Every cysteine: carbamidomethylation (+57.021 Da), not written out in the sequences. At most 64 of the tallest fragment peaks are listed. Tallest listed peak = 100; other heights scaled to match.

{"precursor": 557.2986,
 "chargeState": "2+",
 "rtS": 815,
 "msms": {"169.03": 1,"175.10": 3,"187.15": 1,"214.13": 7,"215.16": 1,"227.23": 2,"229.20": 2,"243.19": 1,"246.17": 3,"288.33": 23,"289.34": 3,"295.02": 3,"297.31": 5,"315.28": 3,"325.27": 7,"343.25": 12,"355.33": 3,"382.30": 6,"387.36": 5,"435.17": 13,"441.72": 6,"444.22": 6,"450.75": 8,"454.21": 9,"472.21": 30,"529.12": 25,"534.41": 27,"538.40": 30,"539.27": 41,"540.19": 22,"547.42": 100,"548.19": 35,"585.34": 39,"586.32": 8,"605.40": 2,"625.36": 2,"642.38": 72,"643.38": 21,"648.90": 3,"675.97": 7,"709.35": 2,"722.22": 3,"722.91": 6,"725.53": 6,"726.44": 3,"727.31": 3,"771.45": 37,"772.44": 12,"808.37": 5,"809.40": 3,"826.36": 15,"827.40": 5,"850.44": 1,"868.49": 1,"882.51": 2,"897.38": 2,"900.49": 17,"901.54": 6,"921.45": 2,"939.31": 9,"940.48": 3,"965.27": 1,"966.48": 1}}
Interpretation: (+42.01)-ADNIDALLAR
Confidence in the match: 0.55
Lower-ranked matches: something else (0.45)
Precursor neutral mass: 1112.583 Da
Labelled peaks:
mz,ion
175.10,y1
246.17,y2
315.28,a3
325.27,b3-H2O
343.25,b3
454.21,y4-H2O
472.21,y4
625.36,b6-NH3
642.38,b6
643.38,b6 M+1
727.31,a7
771.45,y7
772.44,y7 M+1
850.44,b8-H2O
921.45,b9-H2O
939.31,b9
940.48,b9 M+1

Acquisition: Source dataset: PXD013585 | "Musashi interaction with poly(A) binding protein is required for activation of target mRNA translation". Sample organism: Xenopus laevis. Sample details: material: oocytes; extract: glutathione pull-down, in-gel tryptic digest. Protein cleavage by trypsin. The spectra were recorded on LTQ Orbitrap Velos. MS2 resolution: low (0.5 m/z tolerance).